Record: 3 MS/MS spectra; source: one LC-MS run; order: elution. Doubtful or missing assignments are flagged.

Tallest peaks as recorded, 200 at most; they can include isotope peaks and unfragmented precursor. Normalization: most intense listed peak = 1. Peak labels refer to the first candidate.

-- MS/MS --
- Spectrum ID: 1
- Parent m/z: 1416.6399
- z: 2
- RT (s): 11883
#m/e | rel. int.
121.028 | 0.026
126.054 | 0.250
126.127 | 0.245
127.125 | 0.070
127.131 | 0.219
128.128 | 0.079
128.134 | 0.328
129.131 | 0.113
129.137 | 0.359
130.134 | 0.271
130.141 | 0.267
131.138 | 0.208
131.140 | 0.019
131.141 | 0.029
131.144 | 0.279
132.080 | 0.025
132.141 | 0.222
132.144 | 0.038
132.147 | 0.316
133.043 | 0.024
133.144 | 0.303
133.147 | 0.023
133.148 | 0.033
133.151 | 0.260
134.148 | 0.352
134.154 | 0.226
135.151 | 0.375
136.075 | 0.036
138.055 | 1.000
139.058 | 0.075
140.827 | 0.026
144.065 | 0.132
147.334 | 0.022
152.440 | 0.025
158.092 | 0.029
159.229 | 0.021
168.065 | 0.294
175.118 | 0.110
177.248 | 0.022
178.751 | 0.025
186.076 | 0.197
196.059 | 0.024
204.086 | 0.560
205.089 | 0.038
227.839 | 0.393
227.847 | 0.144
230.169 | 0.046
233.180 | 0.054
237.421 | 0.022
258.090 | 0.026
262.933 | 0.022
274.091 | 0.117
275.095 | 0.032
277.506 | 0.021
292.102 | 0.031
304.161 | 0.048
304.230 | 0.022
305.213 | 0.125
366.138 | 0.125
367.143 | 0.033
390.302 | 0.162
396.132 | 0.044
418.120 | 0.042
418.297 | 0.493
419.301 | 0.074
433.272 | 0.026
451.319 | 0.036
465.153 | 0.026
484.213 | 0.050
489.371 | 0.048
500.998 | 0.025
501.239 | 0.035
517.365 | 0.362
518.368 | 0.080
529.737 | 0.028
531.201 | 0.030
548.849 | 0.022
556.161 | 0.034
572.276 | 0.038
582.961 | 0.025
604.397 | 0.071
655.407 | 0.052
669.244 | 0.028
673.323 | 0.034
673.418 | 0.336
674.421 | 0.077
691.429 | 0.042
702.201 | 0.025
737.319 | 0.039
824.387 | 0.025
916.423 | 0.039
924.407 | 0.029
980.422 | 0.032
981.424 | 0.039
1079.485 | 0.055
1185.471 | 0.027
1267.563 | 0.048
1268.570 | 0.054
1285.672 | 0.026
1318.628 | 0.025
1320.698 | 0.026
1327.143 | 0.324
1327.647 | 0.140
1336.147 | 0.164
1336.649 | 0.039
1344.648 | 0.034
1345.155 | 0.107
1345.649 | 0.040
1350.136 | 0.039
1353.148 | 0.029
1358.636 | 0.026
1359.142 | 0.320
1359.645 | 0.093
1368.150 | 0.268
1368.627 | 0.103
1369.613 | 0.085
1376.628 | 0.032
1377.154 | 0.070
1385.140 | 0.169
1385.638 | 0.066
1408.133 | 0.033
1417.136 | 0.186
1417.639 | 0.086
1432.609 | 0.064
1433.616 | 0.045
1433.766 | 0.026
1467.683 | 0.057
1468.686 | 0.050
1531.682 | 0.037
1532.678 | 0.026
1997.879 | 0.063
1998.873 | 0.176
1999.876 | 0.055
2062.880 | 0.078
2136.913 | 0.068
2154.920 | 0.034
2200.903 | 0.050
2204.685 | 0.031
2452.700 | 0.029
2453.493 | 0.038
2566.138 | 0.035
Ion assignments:
b(1): 418.30
reporter: 135.15
b(2): 517.37
reporter: 129.14
reporter: 134.15
b(4)-H3PO4: 673.42
reporter: 128.13
reporter: 132.15
reporter: 133.14
reporter: 131.14
reporter: 130.13
reporter: 130.14
reporter: 133.15
reporter: 126.13
reporter: 134.15
reporter: 132.14
reporter: 127.13
reporter: 131.14
a(1): 390.30
whole tag: 305.21
reporter: 129.13
y(1): 175.12
b(2) isotope: 518.37
reporter: 128.13
b(4)-H3PO4 isotope: 674.42
b(1) isotope: 419.30
b(3): 604.40
reporter: 127.13
y(12): 1432.61
y(17)-CH4SO: 1997.88
y(13)-CH4SO: 1467.68
y(9)-CH4SO: 1079.49
y(11)-CH4SO isotope: 1268.57
y(13)-CH4SO isotope: 1468.69
y(11)-CH4SO: 1267.56
a(2): 489.37
y(2): 304.16
y(12) isotope: 1433.62
int(PC[Carbamidomethyl]C[Carbamidomethyl]): 418.12
y(8)-CH4SO: 916.42
y(6): 737.32
y(8) isotope: 981.42
y(5)-CH4SO: 572.28
reporter: 132.14
y(13): 1531.68
Imm-Y: 136.08
y(4)-CH4SO: 501.24
y(6)-CH4SO: 673.32
reporter: 133.15
p-NH3++: 1408.13
y(8): 980.42
int(PC[Carbamidomethyl]C[Carbamidomethyl]I): 531.20
y(1)-NH3: 158.09
reporter: 131.14
y(13) isotope: 1532.68
Imm-C(cam): 133.04
reporter: 133.15
reporter: 131.14
Best match: [TMTpro]-LVSS[Phospho]PC[Carbamidomethyl]C[Carbamidomethyl]IVTSTYGWTANM[Oxidation]ER
Probability correct: 50%
Could also be: [TMTpro]-LVSSPC[Carbamidomethyl]C[Carbamidomethyl]IVTS[Phospho]TYGWTANM[Oxidation]ER (confidence 25%); [TMTpro]-LVSSPC[Carbamidomethyl]C[Carbamidomethyl]IVT[Phospho]STYGWTANM[Oxidation]ER (confidence 15%); [TMTpro]-LVSSPC[Carbamidomethyl]C[Carbamidomethyl]IVTST[Phospho]YGWTANM[Oxidation]ER (confidence 10%)
Localization is not certain.
From protein: Heat shock protein HSP 90-beta (HSP90AB1, P08238)

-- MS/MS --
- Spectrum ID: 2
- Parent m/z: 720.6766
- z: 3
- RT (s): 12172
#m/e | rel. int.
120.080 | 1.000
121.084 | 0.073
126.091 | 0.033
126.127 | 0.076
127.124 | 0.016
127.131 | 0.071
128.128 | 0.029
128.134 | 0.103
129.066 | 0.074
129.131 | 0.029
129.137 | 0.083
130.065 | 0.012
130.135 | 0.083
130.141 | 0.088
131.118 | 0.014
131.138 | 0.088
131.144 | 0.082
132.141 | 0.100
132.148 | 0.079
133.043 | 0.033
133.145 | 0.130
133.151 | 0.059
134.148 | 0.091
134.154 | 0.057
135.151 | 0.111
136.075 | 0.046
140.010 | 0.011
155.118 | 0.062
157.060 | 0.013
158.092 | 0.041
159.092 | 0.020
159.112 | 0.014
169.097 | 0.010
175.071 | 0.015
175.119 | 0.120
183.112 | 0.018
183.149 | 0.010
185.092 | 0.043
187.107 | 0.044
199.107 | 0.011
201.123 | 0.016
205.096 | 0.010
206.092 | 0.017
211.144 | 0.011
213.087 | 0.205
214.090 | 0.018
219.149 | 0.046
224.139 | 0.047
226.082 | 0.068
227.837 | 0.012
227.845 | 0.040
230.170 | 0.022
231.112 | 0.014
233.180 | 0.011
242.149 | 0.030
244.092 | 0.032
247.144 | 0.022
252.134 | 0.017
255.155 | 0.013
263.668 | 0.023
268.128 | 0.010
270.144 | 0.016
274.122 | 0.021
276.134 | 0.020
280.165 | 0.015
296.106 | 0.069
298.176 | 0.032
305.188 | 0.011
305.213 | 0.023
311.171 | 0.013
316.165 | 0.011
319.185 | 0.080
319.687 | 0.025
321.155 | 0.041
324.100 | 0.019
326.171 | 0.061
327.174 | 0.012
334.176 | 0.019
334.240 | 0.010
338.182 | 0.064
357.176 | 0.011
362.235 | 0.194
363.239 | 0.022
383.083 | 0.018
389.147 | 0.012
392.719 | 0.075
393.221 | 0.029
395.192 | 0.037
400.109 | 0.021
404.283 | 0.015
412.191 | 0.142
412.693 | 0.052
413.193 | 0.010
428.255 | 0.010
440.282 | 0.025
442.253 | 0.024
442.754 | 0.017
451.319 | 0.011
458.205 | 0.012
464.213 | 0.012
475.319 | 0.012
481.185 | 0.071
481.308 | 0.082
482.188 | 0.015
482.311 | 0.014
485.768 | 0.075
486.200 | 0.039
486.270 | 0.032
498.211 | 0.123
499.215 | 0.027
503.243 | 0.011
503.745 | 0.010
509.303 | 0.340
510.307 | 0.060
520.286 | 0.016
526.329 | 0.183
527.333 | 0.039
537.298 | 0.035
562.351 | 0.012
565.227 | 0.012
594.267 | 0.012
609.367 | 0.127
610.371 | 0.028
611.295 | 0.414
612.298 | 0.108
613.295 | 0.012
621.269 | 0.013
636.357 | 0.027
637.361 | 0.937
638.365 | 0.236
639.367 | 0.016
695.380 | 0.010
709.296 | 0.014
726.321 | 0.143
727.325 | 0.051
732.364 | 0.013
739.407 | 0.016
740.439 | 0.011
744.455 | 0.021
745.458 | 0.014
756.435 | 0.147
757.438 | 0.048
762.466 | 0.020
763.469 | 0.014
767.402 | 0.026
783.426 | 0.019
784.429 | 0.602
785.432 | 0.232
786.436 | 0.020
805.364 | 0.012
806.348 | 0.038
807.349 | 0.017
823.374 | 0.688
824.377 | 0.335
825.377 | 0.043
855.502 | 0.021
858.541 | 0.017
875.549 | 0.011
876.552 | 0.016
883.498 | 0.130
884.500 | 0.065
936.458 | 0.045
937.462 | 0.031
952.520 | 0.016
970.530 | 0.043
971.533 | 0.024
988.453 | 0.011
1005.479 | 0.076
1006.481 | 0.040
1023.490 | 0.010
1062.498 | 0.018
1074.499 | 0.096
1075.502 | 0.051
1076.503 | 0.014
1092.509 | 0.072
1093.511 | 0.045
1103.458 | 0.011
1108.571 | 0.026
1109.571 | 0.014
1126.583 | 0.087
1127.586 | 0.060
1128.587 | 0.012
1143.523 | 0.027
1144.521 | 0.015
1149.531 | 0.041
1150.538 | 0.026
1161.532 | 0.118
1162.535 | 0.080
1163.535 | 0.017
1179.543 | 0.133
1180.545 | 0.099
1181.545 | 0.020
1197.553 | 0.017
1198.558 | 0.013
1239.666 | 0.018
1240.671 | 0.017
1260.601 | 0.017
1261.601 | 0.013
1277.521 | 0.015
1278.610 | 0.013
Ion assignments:
Imm-F: 120.08
b(3): 637.36
y(6): 823.37
b(4): 784.43
y(4): 611.30
b(2): 509.30
y(6) isotope: 824.38
b(3) isotope: 638.37
b(4) isotope: 785.43
int(PD): 213.09
b(1): 362.24
a(4): 756.44
y(5): 726.32
y(6)++: 412.19
y(10)-H3PO4: 1179.54
b(5): 883.50
reporter: 133.15
a(3): 609.37
y(3): 498.21
y(1): 175.12
reporter: 135.15
y(4) isotope: 612.30
reporter: 128.13
reporter: 132.14
y(10)-H3PO4 isotope: 1180.55
reporter: 134.15
reporter: 130.14
reporter: 131.14
b(8)-H3PO4: 1126.58
reporter: 129.14
reporter: 130.14
a(2): 481.31
reporter: 131.14
reporter: 132.15
reporter: 126.13
y(8)-H3PO4: 1005.48
Imm-F isotope: 121.08
y(9)-H3PO4: 1092.51
y(3)-NH3: 481.19
reporter: 127.13
int(C[Carbamidomethyl]Y-CO): 296.11
b(5) isotope: 884.50
y(2): 338.18
int(LPD): 326.17
b(8)-H3PO4 isotope: 1127.59
b(2) isotope: 510.31
reporter: 133.15
reporter: 134.15
y(6)++ isotope: 412.69
y(5) isotope: 727.33
a(4) isotope: 757.44
int(FV-CO): 219.15
Imm-Y: 136.08
y(7): 936.46
y(9)-H3PO4 isotope: 1093.51
int(VS): 187.11
int(PD-CO): 185.09
y(6) 2nd isotope: 825.38
b(6): 970.53
y(1)-NH3: 158.09
y(2)-NH3: 321.16
y(8)-H3PO4 isotope: 1006.48
int(PDIC[Carbamidomethyl]): 486.20
y(6)-NH3: 806.35
Imm-C(cam): 133.04
y(7) isotope: 937.46
reporter: 128.13
reporter: 129.13
a(3) isotope: 610.37
y(3) isotope: 499.22
b(4)-NH3: 767.40
b(6) isotope: 971.53
whole tag: 305.21
int(FV): 247.14
b(1) isotope: 363.24
a(5): 855.50
int(IC[Carbamidomethyl]): 274.12
int(FQ): 276.13
b(4) 2nd isotope: 786.44
y(10)-H3PO4 2nd isotope: 1181.55
int(FVS): 334.18
int(C[Carbamidomethyl]Y): 324.10
int(PD) isotope: 214.09
b(9)-H3PO4: 1239.67
b(9)-H3PO4 isotope: 1240.67
y(6)-NH3 isotope: 807.35
b(3) 2nd isotope: 639.37
b(6)-H2O: 952.52
reporter: 127.12
y(3)-NH3 isotope: 482.19
y(10): 1277.52
int(SS): 175.07
a(2) isotope: 482.31
int(VS-CO): 159.11
y(5)-NH3: 709.30
int(SS-H2O): 157.06
y(11)-H3PO4: 1278.61
int(LPD) isotope: 327.17
y(4)-NH3: 594.27
y(6)-H2O: 805.36
int(DIC[Carbamidomethyl]): 389.15
b(8)-H3PO4 2nd isotope: 1128.59
y(8)-H3PO4++: 503.24
int(LP): 211.14
y(8): 1103.46
int(FVS-H2O): 316.17
a(1): 334.24
y(6)++ 2nd isotope: 413.19
int(VS-H2O): 169.10
y(8)-H3PO4++ isotope: 503.75
int(LP-CO): 183.15
Best match: [TMTpro]-GFQFVSSS[Phospho]LPDIC[Carbamidomethyl]YR
Probability correct: 80%
Could also be: [TMTpro]-GFQFVSS[Phospho]SLPDIC[Carbamidomethyl]YR (confidence 20%)
Localization is not certain.
From protein: CCHC-type zinc finger nucleic acid binding protein (CNBP, P62633)

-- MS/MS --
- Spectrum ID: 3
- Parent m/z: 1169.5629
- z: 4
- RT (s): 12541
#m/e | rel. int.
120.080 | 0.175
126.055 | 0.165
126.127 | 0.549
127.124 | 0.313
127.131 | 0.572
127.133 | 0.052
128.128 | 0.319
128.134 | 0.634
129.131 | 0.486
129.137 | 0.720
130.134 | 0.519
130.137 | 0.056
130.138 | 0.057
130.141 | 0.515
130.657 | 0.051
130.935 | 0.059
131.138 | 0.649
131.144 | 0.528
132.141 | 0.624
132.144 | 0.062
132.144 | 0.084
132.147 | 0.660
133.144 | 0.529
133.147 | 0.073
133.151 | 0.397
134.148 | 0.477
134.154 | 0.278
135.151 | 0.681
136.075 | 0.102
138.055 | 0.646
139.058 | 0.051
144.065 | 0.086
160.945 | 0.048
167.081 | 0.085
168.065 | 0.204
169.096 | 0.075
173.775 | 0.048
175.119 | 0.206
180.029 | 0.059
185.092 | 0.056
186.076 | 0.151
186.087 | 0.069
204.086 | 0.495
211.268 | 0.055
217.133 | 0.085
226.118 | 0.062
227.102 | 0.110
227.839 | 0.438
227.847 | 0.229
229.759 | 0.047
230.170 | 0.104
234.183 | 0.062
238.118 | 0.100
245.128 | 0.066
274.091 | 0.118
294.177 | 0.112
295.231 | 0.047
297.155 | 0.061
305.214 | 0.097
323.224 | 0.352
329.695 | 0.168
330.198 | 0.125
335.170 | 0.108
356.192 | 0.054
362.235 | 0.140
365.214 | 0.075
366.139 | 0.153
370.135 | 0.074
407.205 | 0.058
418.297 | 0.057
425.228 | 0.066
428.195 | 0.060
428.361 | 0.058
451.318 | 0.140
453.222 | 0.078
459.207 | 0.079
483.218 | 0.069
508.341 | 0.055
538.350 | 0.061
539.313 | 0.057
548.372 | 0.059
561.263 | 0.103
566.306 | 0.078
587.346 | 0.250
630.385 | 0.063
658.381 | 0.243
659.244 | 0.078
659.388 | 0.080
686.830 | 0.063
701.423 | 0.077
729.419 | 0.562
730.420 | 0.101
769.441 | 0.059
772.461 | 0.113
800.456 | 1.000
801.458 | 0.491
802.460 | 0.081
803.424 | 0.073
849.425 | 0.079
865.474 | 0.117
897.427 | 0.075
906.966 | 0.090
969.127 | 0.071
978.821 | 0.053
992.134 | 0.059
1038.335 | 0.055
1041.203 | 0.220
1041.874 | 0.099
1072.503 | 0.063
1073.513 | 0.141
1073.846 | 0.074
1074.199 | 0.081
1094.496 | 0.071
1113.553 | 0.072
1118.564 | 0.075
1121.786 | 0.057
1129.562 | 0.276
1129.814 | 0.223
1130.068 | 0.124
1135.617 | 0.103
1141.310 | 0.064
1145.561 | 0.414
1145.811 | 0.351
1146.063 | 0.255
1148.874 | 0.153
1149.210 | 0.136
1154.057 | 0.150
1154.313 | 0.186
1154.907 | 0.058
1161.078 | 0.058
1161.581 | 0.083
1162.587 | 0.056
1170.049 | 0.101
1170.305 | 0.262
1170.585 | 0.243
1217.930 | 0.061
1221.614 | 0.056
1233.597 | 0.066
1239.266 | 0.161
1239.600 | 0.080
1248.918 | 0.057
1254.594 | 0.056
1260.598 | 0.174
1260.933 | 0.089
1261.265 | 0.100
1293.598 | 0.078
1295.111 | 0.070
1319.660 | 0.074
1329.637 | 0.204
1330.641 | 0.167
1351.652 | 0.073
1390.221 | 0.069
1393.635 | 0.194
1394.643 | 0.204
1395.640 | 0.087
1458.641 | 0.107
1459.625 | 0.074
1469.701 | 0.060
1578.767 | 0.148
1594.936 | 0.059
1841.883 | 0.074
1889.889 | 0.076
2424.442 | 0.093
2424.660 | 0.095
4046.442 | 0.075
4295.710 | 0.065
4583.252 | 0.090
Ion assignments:
reporter: 129.14
reporter: 135.15
reporter: 132.15
reporter: 131.14
reporter: 128.13
reporter: 132.14
reporter: 127.13
y(6): 729.42
reporter: 126.13
reporter: 133.14
reporter: 131.14
reporter: 130.13
reporter: 130.14
reporter: 129.13
reporter: 134.15
reporter: 133.15
reporter: 128.13
reporter: 127.12
reporter: 134.15
y(4): 587.35
y(5): 658.38
y(1): 175.12
Imm-F: 120.08
y(5)++: 329.70
y(5)++ isotope: 330.20
y(4)++: 294.18
y(6) isotope: 730.42
reporter: 132.14
y(5) isotope: 659.39
b(4)-NH3: 701.42
y(6)++: 365.21
reporter: 133.15
b(3)-NH3: 630.39
reporter: 132.14
reporter: 130.14
reporter: 130.14
reporter: 127.13
Best match: [TMTpro]-QTIAHQQQQLTNLQM[Oxidation]AAVTMGFGDPLS[Phospho]PLQS[Phospho]MAAQRQR
Probability correct: 20%
Could also be: [TMTpro]-QTIAHQQQQLT[Phospho]NLQM[Oxidation]AAVTMGFGDPLS[Phospho]PLQSMAAQRQR (confidence 10%); [TMTpro]-QTIAHQQQQLTNLQM[Oxidation]AAVT[Phospho]MGFGDPLS[Phospho]PLQSMAAQRQR (confidence 5%); [TMTpro]-QTIAHQQQQLT[Phospho]NLQM[Oxidation]AAVT[Phospho]MGFGDPLSPLQSMAAQRQR (confidence 5%)
Localization is not certain.

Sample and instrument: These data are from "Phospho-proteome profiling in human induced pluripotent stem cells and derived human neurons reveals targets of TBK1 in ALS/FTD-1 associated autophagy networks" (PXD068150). The sample analysed here came from Homo sapiens. Conditions of this sample: method: TMTpro 18-plex, Orbitrap HCD MS2. Peptides were produced with trypsin as the protease. Peptide fragmentation: HCD.